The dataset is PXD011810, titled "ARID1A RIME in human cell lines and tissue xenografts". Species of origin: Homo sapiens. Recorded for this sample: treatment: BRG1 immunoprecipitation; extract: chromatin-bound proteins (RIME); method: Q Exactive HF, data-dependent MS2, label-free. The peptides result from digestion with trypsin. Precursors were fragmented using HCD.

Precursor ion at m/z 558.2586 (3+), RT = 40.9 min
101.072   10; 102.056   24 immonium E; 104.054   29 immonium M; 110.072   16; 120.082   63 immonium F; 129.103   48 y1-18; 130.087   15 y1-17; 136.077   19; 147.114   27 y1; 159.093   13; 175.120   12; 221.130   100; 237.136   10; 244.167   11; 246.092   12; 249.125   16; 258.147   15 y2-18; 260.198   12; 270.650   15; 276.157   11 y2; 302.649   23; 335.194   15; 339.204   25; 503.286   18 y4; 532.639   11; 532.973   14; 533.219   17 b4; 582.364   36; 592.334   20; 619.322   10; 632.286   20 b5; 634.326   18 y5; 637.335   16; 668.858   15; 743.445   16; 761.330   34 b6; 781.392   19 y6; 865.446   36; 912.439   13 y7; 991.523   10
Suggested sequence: M(ox)DRNVEMFMNIEK, probability 0.99
Modified residues: oxidation on M1 | Precursor mass error: +7.2 ppm | Share of listed intensity explained: 43% | Cleavages seen: 8 of 12 | Protein: SWI/SNF complex subunit SMARCC1 (SMARCC1, Q92922) | Protein positions: 145-157 | Observed mass: 1671.754 Da | Residues the ladder does not order: M1-N4, N10-I11